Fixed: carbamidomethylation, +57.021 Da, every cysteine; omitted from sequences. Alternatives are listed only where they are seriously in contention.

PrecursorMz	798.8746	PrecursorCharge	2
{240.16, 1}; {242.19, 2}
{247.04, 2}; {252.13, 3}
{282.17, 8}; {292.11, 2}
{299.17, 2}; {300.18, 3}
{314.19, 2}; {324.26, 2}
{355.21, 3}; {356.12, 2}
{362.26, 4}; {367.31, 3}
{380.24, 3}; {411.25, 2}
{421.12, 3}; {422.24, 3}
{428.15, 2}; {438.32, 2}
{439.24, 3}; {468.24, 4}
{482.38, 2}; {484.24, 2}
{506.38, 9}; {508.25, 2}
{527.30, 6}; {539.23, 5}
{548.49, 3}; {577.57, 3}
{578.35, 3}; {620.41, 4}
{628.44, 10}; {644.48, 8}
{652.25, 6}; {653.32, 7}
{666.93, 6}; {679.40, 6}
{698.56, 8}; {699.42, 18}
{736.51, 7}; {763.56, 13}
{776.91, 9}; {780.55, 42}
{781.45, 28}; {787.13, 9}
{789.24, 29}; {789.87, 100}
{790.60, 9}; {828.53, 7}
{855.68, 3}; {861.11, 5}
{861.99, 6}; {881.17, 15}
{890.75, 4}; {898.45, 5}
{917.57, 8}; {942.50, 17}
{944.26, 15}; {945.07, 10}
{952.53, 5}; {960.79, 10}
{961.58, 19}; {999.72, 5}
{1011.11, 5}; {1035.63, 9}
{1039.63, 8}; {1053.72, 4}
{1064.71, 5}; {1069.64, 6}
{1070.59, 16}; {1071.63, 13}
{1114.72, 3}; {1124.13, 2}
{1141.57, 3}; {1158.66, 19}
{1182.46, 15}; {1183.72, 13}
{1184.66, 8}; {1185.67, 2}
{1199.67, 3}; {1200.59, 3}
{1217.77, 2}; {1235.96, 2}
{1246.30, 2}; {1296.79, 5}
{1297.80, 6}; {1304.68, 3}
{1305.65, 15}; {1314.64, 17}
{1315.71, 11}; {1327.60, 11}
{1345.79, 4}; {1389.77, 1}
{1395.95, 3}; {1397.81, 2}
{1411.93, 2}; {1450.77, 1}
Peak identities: 252.13 y2; 292.11 b2; 362.26 y3-H2O; 380.24 y3; 411.25 a3; 422.24 b3-NH3; 439.24 b3; 508.25 b4-H2O; 628.44 y5; 699.42 y6; 789.87 precursor-H2O^2; 828.53 y7; 898.45 b7; 942.50 y8; 952.53 b8-NH3; 1070.59 b9; 1071.63 y9; 1141.57 y10-NH3; 1158.66 y10; 1199.67 b10-H2O; 1200.59 b10-NH3; 1305.65 y11; 1327.60 b11-H2O; 1345.79 b11; 1450.77 y12-H2O
ID: QYFSENEATFQPK(+8.01), 99%
Chemical formula: C66[13C]6H101N15[15N]2O24
Precursor mass error: -0.1 ppm
Precursor neutral mass: 1595.735 Da
Residues the ladder does not order: Q1-Y2, P12-K13

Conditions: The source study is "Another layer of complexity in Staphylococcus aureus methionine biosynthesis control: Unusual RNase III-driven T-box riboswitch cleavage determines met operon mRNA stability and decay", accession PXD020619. The biological source of the sample is Staphylococcus aureus subsp. aureus str. Newman. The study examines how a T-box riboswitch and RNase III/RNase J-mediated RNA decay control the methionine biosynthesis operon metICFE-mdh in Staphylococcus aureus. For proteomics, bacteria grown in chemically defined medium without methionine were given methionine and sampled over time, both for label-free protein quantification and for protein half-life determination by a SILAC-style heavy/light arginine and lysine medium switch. Sample details: strain: Newman; material: cells; medium: chemically defined medium without methionine; treatment: methionine addition after methionine deprivation; dose: 10 mM methionine. Enzyme used for proteolysis: trypsin. Fragment tolerance: 0.5 m/z.